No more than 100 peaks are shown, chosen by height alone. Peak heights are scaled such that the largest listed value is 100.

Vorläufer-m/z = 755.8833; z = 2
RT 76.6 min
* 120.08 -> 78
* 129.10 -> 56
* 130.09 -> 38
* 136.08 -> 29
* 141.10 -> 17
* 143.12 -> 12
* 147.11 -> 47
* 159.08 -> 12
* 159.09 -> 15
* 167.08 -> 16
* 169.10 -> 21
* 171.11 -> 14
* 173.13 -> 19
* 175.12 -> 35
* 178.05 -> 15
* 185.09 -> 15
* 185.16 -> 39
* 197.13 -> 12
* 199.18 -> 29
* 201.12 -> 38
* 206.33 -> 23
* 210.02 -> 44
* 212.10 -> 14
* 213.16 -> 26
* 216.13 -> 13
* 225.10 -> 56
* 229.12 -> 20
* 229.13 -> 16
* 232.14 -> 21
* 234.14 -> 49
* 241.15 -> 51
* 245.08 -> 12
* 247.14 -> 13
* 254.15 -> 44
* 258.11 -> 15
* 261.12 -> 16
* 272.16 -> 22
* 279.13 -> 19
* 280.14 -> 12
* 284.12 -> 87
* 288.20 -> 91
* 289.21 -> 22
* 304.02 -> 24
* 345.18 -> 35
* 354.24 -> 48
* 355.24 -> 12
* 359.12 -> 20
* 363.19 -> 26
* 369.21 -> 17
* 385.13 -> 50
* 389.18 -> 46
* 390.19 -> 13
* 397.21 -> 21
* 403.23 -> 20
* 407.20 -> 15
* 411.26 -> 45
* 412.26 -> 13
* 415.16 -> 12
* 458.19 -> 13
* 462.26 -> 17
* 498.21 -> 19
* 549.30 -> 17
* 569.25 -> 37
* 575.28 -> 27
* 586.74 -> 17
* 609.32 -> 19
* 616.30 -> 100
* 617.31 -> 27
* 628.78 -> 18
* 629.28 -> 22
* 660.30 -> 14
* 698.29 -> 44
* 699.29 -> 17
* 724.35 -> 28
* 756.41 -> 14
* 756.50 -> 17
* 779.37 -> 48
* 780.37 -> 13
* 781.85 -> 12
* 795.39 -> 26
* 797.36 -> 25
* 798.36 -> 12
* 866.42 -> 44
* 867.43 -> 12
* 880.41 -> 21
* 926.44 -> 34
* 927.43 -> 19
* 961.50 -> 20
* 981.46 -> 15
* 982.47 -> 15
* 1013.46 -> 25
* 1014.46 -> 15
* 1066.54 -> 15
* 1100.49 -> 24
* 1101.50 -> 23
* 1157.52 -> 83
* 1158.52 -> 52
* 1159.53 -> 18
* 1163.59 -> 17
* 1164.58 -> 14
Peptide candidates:
  (+27.99)-VLIGSSFYPSAEGR, probability 0.90
Mods: formylation on the N-terminus
Chemical formula: C68H103N17O22
Calculated monoisotopic mass: 1509.7464 Da
Precursor mass error: +3.8 ppm
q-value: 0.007
Protein: Inactive protein-arginine deiminase type-6 (PADI6, Q6TGC4)
Measured neutral mass: 1509.752 Da
Ions assigned: Imm-F (120.08), Imm-Y (136.08), y(1) (175.12), a(2) (213.16), y(2) (232.14), b(2) (241.15), internal AEG (258.11), internal IGSS (345.18), b(3) (354.24), b(3) M+1 (355.24), b(4) (411.26), b(4) M+1 (412.26), y(6) (616.30), y(6) M+1 (617.31), y(7) (779.37), y(7) M+1 (780.37), y(8) (926.44), y(8) M+1 (927.43), y(9) (1013.46), y(9) M+1 (1014.46), y(10) (1100.49), y(10) M+1 (1101.50), y(11) (1157.52), y(11) M+1 (1158.52), y(11) M+2 (1159.53)

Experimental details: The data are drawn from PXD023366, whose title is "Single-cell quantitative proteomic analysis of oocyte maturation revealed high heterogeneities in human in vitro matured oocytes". The analysed material came from Homo sapiens. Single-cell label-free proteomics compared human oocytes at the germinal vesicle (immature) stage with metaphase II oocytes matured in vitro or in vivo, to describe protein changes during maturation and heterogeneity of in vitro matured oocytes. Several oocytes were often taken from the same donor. Single oocytes lysed in RapiGest, reduced with DTT, alkylated with iodoacetamide, digested with trypsin, desalted on StageTips; label-free LC-MS/MS on a Q Exactive HF. Experimental condition: material: oocyte (single cell); time: metaphase II; treatment: in vivo maturation. Protein cleavage by trypsin. Spectra from Q Exactive HF, fragmentation method HCD.